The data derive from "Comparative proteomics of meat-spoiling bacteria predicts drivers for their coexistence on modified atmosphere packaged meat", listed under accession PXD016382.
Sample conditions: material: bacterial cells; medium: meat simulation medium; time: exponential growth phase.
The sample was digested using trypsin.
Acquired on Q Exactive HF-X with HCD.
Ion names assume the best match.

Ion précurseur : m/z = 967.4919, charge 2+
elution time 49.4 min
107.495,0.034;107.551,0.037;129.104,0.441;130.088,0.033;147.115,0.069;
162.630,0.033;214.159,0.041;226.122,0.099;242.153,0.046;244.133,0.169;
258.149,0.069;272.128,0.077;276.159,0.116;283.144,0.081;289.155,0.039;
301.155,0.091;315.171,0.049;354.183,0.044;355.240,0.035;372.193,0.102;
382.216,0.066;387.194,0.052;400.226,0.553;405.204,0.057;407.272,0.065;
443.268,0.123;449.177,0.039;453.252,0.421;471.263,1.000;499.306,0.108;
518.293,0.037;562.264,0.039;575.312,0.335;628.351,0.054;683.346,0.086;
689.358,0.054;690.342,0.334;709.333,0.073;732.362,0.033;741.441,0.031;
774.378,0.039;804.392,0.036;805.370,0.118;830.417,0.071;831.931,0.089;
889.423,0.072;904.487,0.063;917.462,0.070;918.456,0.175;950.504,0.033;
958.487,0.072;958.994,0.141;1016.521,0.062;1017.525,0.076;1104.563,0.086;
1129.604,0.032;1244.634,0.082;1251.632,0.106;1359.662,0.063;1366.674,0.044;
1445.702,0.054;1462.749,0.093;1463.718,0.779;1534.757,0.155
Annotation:
- 129.10: a2
- 130.09: y1-17
- 147.12: y1
- 244.13: a3
- 258.15: y2-18
- 272.13: b3
- 276.16: y2
- 301.16: int. GDK
- 315.17: int. DKA
- 372.19: int. GDKA
- 382.22: b4-18
- 387.19: y3-18
- 400.23: b4
- 405.20: y3
- 443.27: a5
- 453.25: b5-18
- 471.26: b5
- 518.29: y4
- 575.31: y5
- 683.35: b7
- 690.34: y6
- 732.36: y13^2
- 805.37: y7
- 830.42: b8
- 831.93: y15^2
- 918.46: y8
- 958.49: prec-18^2
- 958.99: prec-18^2+i
- 1016.52: b10
- 1017.53: y9
- 1104.56: y10
- 1129.60: b11
- 1244.63: b12
- 1251.63: y11
- 1359.66: b13
- 1445.70: y13-18
- 1463.72: y13
- 1534.76: y14
Candidates, best first: {"VGDKAPDFSVLDN[+0.9840]GLEEK": "confident, 99%"}
Modified residues: deamidation on N13
Chemical formula: C84H132N20O32
Calculated monoisotopic mass: 1932.9317 Da
Precursor mass error: +19.4 ppm
Matched intensity: 82%
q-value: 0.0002
From protein: Thiol peroxidase (tpx, A0A291KH58)
Protein positions: 21-38
Organism: Brochothrix thermosphacta
Order not fixed by the main ion series: V1-D3, P6-D7